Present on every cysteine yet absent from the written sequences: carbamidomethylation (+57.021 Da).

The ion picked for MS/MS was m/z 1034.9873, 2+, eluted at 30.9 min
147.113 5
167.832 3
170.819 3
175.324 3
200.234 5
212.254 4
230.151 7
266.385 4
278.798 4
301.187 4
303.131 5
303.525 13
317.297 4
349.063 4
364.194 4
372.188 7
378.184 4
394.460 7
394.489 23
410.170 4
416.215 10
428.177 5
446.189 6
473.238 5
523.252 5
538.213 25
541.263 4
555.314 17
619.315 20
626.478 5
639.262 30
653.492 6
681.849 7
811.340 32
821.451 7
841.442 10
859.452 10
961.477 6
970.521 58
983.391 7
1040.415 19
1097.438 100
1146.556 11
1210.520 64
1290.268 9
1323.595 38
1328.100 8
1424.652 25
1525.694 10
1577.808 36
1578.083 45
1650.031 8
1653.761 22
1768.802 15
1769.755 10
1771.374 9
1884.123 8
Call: ATKN(deam)GATTIIGGGDTATCCAK
P(correct): 98%
Elemental formula: C82H141N25O33S2
Calculated mass: 2067.9565 Da
Mass error: +1.7 ppm
Cleavages seen: 15 of 20
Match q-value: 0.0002
Ion assignments:
147.113 5 y1
167.832 3 ?
170.819 3 ?
175.324 3 ?
200.234 5 ?
212.254 4 ?
230.151 7 internal TK
266.385 4 ?
278.798 4 ?
301.187 4 b3
303.131 5 ?
303.525 13 ?
317.297 4 ?
349.063 4 ?
364.194 4 ?
372.188 7 internal KN(deam)GA
378.184 4 y3
394.460 7 ?
394.489 23 ?
410.170 4 ?
416.215 10 b4
428.177 5 ?
446.189 6 ?
473.238 5 b5
523.252 5 ?
538.213 25 y4
541.263 4 ?
555.314 17 ?
619.315 20 ?
626.478 5 ?
639.262 30 y5
653.492 6 ?
681.849 7 ?
811.340 32 y7
821.451 7 ?
841.442 10 b9-H2O
859.452 10 b9
961.477 6 ?
970.521 58 ?
983.391 7 y9
1040.415 19 y10
1097.438 100 y11
1146.556 11 ?
1210.520 64 y12
1290.268 9 ?
1323.595 38 y13
1328.100 8 ?
1424.652 25 y14
1525.694 10 y15
1577.808 36 ?
1578.083 45 ?
1650.031 8 ?
1653.761 22 y17
1768.802 15 y18
1769.755 10 ?
1771.374 9 ?
1884.123 8 ?

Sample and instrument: The sample was taken from Schistosoma mansoni. Sample conditions: material: esophageal fragment; time: adult, 45 days after mouse infection. The proteins were cleaved with trypsin.